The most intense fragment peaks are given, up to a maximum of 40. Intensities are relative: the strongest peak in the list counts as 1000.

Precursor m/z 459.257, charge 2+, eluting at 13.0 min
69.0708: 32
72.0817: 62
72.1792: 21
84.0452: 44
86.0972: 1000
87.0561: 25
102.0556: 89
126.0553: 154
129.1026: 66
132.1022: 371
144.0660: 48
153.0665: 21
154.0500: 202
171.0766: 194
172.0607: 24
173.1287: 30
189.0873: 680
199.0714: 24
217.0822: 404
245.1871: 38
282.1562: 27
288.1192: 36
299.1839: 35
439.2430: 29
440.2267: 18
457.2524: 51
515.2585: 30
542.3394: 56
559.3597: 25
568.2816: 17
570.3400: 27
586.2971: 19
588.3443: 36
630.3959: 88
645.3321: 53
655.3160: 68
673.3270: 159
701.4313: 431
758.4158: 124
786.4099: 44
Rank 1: SEAARASIL (99%)
Mods: none
Chemical formula: C38H68N12O14
Calculated monoisotopic mass: 916.4978 Da
Explained intensity: 77%
Bonds covered: 7 of 8
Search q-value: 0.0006
Neutral mass: 916.499 Da
Order not shown by the fragments: S1-E2
Fragment assignments: 86.0972 = immonium L/I, 189.0873 = a2, 701.4313 = y7, 217.0822 = b2, 132.1022 = y1, 673.3270 = b7, 758.4158 = a8, 102.0556 = immonium E, 630.3959 = y6, 655.3160 = b7-H2O, 645.3321 = a7, 84.0452 = immonium E-H2O, 786.4099 = b8, 245.1871 = y2, 288.1192 = b3, 299.1839 = int AAR, 515.2585 = b5, 559.3597 = y5, 199.0714 = b2-H2O, 586.2971 = b6, 568.2816 = b6-H2O

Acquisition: Species of origin: Nitrospira moscoviensis. Experimental condition: strain: M-1; genome: NZ_CP011801.1; material: cells; medium: NOB mineral salts medium with nitrite; setting: membrane bioreactor, steady state; extract: membrane protein fraction (DDM solubilised). The sample was digested using chymotrypsin. MS/MS acquired on Q Exactive.